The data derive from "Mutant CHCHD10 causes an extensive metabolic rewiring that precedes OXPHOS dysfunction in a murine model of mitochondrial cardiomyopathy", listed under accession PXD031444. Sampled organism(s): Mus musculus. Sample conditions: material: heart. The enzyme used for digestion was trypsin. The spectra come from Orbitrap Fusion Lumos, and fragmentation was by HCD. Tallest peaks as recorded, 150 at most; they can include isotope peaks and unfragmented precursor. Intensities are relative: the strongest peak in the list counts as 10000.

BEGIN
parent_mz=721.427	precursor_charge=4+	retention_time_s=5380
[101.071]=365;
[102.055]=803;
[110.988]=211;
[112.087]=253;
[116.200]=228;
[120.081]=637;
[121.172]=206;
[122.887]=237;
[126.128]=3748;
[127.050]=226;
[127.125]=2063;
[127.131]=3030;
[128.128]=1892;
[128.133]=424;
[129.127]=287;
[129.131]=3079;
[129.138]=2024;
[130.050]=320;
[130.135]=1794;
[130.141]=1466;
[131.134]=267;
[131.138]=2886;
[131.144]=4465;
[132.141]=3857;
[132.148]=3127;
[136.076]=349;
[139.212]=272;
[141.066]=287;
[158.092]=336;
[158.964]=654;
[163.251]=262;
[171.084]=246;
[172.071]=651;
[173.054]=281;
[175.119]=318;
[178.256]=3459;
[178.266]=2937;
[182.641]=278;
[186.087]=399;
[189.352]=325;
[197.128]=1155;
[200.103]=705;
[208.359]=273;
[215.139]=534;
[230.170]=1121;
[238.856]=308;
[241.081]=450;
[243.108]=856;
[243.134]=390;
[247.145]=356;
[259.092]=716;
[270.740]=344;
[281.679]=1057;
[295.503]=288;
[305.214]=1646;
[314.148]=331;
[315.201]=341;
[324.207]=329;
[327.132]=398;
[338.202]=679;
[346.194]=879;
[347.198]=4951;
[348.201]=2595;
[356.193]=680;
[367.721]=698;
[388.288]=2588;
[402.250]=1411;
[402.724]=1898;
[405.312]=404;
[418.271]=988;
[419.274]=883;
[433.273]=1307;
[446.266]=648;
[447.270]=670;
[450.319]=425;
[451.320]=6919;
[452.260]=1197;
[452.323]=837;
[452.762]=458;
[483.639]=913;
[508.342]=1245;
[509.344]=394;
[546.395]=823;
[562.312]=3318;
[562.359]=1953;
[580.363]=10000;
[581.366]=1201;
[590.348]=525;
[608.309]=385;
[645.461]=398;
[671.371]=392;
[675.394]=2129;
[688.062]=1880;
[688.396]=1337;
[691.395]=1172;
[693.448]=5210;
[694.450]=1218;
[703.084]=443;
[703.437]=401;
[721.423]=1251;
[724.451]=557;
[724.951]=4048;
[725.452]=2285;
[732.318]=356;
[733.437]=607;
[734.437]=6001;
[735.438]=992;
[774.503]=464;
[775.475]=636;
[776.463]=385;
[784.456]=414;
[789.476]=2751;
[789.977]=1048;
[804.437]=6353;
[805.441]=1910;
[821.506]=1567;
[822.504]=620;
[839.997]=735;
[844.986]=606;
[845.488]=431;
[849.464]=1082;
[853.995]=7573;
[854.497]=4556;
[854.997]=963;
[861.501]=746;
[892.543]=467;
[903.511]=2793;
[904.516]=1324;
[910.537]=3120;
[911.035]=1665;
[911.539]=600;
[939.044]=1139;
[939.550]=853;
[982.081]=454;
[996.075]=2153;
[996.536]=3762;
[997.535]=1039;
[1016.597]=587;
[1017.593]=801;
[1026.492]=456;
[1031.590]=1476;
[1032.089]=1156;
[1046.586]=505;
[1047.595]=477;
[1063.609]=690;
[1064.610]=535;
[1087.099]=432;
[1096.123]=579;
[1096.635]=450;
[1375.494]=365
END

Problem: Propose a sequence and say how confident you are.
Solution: [TMTpro]-QEIEVLK[TMTpro]EEIGNAQLEK[TMTpro]
P(correct): 90%

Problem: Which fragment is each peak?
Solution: 451.32 = y_1; 580.36 = y_2; 693.45 = y_3; 821.51 = y_4; 892.54 = y_5; 1063.61 = y_7; 433.27 = b_1; 562.31 = b_2; 675.39 = b_3; 804.44 = b_4; 903.51 = b_5; 1016.60 = b_6; 724.95 = b_7^2; 789.48 = b_8^2; 854.00 = b_9^2; 910.54 = b_10^2; 939.04 = b_11^2; 996.08 = b_12^2; 1031.59 = b_13^2; 562.36 = y_2-18; 281.68 = y_2-18^2; 402.25 = y_4-18^2; 1046.59 = y_7-17; 982.08 = y_12-17^2; 1096.12 = y_14-17^2; 844.99 = b_9-18^2; 1087.10 = b_14-17^2; 721.42 = p^4; 158.09 = internal-NA-28; 172.07 = internal-GN; 186.09 = internal-NA; 200.10 = internal-AQ; 215.14 = internal-EI-28; 241.08 = internal-EE-18; 243.11 = internal-GNA; 243.13 = internal-EI; 259.09 = internal-EE; 314.15 = internal-NAQ; 356.19 = internal-IGNA; 546.40 = internal-LK[TMTpro]; 645.46 = internal-VLK[TMTpro]; 691.40 = internal-K[TMTpro]EE; 774.50 = internal-EVLK[TMTpro]; 101.07 = immonium Q; 102.06 = immonium E; 305.21 = tag ion; 126.13 = tag reporter; 127.13 = tag reporter; 127.13 = tag reporter; 128.13 = tag reporter; 128.13 = tag reporter; 129.13 = tag reporter; 129.13 = tag reporter; 129.14 = tag reporter; 130.14 = tag reporter; 130.14 = tag reporter; 131.13 = tag reporter; 131.14 = tag reporter; 131.14 = tag reporter; 132.14 = tag reporter; 132.15 = tag reporter; 452.32 = y_1 iso1; 581.37 = y_2 iso1; 694.45 = y_3 iso1; 725.45 = b_7^2 iso1; 789.98 = b_8^2 iso1; 805.44 = b_4 iso1; 822.50 = y_4 iso1; 845.49 = b_9-18^2 iso1; 854.50 = b_9^2 iso1; 855.00 = b_9^2 iso2; 904.52 = b_5 iso1; 911.04 = b_10^2 iso1; 911.54 = b_10^2 iso2; 939.55 = b_11^2 iso1; 1032.09 = b_13^2 iso1; 1047.60 = y_7-17 iso1; 1064.61 = y_7 iso1

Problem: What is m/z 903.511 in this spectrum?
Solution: You are looking at b_5 at m/z 903.511, which corresponds to the first 5 residues (QEIEV), charge 1+.

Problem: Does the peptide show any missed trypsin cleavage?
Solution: 1 (after K7).

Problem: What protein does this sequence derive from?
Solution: Kinectin (Ktn1, Q61595), residues 839 to 855.

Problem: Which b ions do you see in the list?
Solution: b1, b2, b3, b4, b5, b6, b7, b8, b9, b10, b11, b12 and b13.